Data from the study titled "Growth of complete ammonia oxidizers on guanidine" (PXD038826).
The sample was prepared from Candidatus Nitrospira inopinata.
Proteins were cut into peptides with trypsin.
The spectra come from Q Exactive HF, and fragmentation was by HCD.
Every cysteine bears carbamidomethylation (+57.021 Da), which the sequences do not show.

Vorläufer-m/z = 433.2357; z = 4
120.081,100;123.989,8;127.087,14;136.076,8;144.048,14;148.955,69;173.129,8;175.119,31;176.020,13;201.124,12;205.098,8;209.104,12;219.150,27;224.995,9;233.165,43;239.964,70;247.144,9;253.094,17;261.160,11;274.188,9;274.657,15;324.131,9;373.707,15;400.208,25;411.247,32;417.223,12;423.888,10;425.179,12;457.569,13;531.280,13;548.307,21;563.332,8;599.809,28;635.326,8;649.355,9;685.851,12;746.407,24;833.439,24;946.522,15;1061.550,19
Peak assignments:
mz,ion
175.12,y1+
274.19,y2+
411.25,y3+
548.31,y4+
274.66,y4++
649.36,y5+
746.41,y6+
373.71,y6++
833.44,y7+
417.22,y7++
946.52,y8+
1061.55,y9+
531.28,y9++
599.81,y10++
400.21,y10+++
635.33,y11++
423.89,y11+++
685.85,y12++
457.57,y12+++
261.16,b2+
233.17,a2+
173.13,internal VT-CO
201.12,internal VT
209.10,internal AH
219.15,internal FV-CO
247.14,internal FV
253.09,internal HD
324.13,internal AHD
425.18,internal TAHD
120.08,F immonium
Call: LFVTAHDISPTHHVR
Confidence in the match: 0.99
Modifications: none | Elemental formula: C78H120N24O21 | Mass error: +4.4 ppm | Share of listed intensity explained: 73% | Protein's organism: Candidatus Nitrospira | Measured neutral mass: 1728.914 Da | Residues the ladder does not order: L1-F2